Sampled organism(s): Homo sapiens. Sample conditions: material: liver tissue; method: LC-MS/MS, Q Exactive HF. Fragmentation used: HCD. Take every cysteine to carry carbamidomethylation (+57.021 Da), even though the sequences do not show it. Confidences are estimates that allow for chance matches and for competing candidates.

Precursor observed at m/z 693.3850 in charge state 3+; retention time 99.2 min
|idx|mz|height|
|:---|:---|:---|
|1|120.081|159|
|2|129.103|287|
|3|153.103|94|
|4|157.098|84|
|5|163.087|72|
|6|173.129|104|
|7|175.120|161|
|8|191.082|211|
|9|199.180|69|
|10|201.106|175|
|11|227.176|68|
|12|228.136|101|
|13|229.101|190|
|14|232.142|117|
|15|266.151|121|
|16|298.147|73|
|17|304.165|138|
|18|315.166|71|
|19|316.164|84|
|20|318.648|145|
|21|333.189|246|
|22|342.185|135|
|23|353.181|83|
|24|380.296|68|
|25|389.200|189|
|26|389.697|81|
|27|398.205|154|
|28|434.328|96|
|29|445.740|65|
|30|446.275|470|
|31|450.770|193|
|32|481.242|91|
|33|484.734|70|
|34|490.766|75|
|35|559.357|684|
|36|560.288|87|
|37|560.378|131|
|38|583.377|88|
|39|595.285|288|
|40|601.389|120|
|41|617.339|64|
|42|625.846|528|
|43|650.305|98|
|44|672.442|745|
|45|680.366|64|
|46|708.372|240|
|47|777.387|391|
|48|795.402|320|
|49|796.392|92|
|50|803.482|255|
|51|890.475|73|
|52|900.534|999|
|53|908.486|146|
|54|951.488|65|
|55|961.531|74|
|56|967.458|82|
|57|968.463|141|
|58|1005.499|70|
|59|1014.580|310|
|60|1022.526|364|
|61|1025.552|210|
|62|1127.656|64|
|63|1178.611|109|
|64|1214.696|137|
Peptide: GVPPASQNLSINPMLLLTGR (confident)
Modified residues: none
Mass error: -1.1 ppm
Explained intensity: 56%
Bond coverage: 12 of 19
Protein match: All-trans-retinol dehydrogenase [NAD(+)] ADH1B (ADH1B, P00325)
Residues: 294-313
Fragment ions: a_2 at 129.103 | b_2 at 157.098 | y_1 at 175.120 | internal-LL-CO at 199.180 | internal-PM-CO at 201.106 | internal-LL at 227.176 | internal-NL at 228.136 | internal-PM at 229.101 | y_2 at 232.142 | internal-PPA at 266.151 | internal-NLS at 315.166 | y_3-NH3 at 316.164 | y_3 at 333.189 | internal-PML at 342.185 | internal-PPAS at 353.181 | y_4 at 446.275 | y_8²⁺ at 450.770 | internal-PPASQ at 481.242 | y_5 at 559.357 | internal-PPASQN at 595.285 | y_6 at 672.442 | y_7 at 803.482 | y_8 at 900.534 | b_10 at 951.488 | y_18²⁺ at 961.531 | y_9 at 1014.580 | y_10 at 1127.656 | b_12 at 1178.611 | y_11 at 1214.696